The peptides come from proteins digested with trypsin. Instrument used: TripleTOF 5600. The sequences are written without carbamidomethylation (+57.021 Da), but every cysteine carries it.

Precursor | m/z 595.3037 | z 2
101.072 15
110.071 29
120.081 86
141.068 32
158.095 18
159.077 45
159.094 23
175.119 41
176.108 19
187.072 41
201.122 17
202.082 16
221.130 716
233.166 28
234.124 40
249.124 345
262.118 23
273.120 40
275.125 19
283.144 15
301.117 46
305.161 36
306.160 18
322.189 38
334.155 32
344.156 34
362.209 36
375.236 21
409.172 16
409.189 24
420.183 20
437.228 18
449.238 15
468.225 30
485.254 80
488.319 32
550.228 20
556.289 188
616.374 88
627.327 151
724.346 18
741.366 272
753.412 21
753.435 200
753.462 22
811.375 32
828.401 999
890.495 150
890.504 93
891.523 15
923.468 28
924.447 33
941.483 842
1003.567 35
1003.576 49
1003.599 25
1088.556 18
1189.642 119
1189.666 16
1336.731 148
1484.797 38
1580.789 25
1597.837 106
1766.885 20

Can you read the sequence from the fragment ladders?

Precursor: m/z 595.3037; charge: 2+; neutral mass: 1188.593 Da.

Reading the y ions from the C-terminus, with water plus a proton (19.018) as the start:
y1 175.119: +156.101 = R
y2 322.189: +147.070 = F
y3 485.254: +163.065 = Y
y4 556.289: +71.035 = A
y5 627.327: +71.038 = A
y6 741.366: +114.039 = N
y7 828.401: +87.035 = S
y8 941.483: +113.082 = L/I
y9 1088.556: +147.073 = F
Remainder from the last y ion to MH+: 101.04 = T

b ions in order from the N-terminus, measured from a proton (1.007):
b2 249.124: +248.117 = a gap, perhaps F + T
b3 362.209: +113.085 = L/I
b4 449.238: +87.029 = S

Matched peptide: TFISNAAYFR. Calculated mass: 1188.593 Da. The steps do not tell L from I, so the letters chosen there are not shown by the ladders.

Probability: 99%
Assignments:
ion	m/z
y7	828.401
y8	941.483
a2	221.130
b2	249.124
y6	741.366
y4	556.289
y5	627.327
F immonium	120.081
y3	485.254
y1	175.119
int. SNA	273.120
y2	322.189
b3	362.209
y2-NH3	305.161
int. SNAA	344.156
y7-NH3	811.375
y3-NH3	468.225
y8-H2O	923.468
y6-NH3	724.346
y9	1088.556
y1-NH3	158.095
int. IS	201.122
int. SN	202.082
b4	449.238
Likely interfering peptide: GENFFWIHHQLTVR, charge 3, m/z 595.30; its peaks: b2 187.072, b3 301.117, y3 375.236, y4 488.319, y6 753.435, y7 890.495, y8 1003.576, y9 1189.666, y10 1336.731, y12 1597.837